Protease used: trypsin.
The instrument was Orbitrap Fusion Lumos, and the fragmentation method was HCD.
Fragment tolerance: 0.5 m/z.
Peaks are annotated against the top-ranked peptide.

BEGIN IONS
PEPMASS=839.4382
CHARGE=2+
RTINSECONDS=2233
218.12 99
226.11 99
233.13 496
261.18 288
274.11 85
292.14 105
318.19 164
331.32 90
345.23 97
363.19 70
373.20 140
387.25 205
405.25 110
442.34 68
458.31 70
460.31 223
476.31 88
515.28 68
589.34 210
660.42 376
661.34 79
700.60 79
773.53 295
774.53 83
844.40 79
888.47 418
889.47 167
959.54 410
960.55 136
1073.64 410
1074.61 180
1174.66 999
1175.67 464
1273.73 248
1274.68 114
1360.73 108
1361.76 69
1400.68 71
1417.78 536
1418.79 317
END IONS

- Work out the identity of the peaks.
  218.12 y2 | 233.13 a2 | 261.18 b2 | 318.19 b3 | 331.32 y3 | 387.25 b4-18 | 405.25 b4 | 442.34 y4-18 | 460.31 y4 | 476.31 a5 | 589.34 y5 | 660.42 y6 | 661.34 y6+i | 700.60 y14-18(2+) | 773.53 y7 | 774.53 y7+i | 888.47 y8 | 889.47 y8+i | 959.54 y9 | 960.55 y9+i | 1073.64 y10 | 1074.61 y10+i | 1174.66 y11 | 1175.67 y11+i | 1273.73 y12 | 1274.68 y12+i | 1360.73 y13 | 1361.76 y13+i | 1400.68 y14-17 | 1417.78 y14 | 1418.79 y14+i

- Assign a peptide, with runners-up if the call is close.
  - LFGSVTNADIAEELAK: confident

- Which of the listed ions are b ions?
  b2, b3 and b4.

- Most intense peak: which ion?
  The signal at m/z 1174.66 corresponds to y11, namely the last 11 residues (TNADIAEELAK), charge 1+.

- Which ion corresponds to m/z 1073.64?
  m/z 1073.64 is identified as y10, representing the last 10 residues (NADIAEELAK), charge 1+.